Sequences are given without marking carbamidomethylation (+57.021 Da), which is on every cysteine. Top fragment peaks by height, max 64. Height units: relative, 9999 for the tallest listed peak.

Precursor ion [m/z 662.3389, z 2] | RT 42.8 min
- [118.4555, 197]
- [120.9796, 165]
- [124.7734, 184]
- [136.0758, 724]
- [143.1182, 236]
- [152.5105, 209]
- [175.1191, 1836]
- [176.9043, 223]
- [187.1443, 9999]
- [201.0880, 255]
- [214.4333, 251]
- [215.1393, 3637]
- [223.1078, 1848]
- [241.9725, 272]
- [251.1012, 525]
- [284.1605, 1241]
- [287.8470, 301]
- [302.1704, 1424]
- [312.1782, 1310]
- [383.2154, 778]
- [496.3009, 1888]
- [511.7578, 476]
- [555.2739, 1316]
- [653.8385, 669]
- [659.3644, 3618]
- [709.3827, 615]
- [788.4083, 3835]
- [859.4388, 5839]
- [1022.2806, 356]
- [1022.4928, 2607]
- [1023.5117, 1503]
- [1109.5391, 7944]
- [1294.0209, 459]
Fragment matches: 175.1191 (y1 +R), 312.1782 (y2 +H), 383.2154 (y3 +A), 496.3009 (y4 +L), 659.3644 (y5 +Y), 788.4083 (y6 +E), 859.4388 (y7 +A), 511.7578 (y8^2+ +Y), 1109.5391 (y9 +S), 555.2739 (y9^2+), 215.1393 (b2 +TL), 302.1704 (b3 +S), 284.1605 (b3-H2O), 187.1443 (a2), 201.0880 (int AE), 223.1078 (int SY-CO), 251.1012 (int SY), 136.0758 (immonium Y)
Peptide candidates:
1. TLSYAEYLAHR 0.99
Modified residues: none
Molecular formula: C60H90N16O18
Calculated mass: 1322.6619 Da
Share of listed intensity explained: 85%
Backbone bonds with an ion: 9 of 10
Source protein: Nuclear protein AMMECR1 (AMMECR1, Q9Y4X0)
Taxon: Homo sapiens
Measured neutral mass: 1322.663 Da
Order not shown by the fragments: T1-L2

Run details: Sampled organism(s): Homo sapiens. Fragmentation mode: HCD.